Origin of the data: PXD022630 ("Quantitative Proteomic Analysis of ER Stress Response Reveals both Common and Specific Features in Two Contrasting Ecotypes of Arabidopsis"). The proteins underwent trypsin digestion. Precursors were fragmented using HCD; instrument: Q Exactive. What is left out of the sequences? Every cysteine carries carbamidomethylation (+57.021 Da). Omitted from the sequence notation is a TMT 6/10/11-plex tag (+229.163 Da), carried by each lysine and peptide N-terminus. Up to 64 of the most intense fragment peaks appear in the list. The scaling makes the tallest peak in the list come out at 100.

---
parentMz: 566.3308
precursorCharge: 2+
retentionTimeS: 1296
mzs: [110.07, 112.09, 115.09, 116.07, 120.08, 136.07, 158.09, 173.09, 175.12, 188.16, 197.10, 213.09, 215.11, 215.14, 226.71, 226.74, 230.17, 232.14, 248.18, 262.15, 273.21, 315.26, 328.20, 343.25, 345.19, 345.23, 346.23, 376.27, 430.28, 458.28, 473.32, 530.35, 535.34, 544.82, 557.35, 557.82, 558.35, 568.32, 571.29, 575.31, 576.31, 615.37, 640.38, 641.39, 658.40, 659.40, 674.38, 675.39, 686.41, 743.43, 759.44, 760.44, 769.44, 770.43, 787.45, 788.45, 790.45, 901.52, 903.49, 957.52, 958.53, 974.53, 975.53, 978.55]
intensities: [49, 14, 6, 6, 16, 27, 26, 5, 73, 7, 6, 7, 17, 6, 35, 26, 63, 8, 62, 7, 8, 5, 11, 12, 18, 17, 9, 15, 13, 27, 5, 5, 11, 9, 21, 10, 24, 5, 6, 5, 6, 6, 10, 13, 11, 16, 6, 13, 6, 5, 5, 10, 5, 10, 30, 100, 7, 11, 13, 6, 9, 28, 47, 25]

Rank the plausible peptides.
DLVTELGR
How sure: near certain, 99%

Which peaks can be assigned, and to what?
  112.09 imm(R-NH3)
  158.09 y1-NH3
  175.12 y1
  215.11 y2-NH3
  230.17 intact tag
  232.14 y2
  328.20 y3-NH3
  345.19 b1
  345.23 y3
  430.28 a2
  458.28 b2
  557.35 b3
  557.82 parent-NH3++
  575.31 y5
  640.38 b4-H2O
  658.40 b4
  674.38 y6
  759.44 a5
  769.44 b5-H2O
  770.43 y7-NH3
  787.45 b5
  957.52 b7

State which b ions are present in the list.
b1, b2, b3, b4, b5 and b7.

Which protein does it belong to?
MAR-binding filament-like protein 1 (MFP1, Q9LW85), residues 213 to 220 (shared; other genes: 3).

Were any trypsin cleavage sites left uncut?
Count: 0.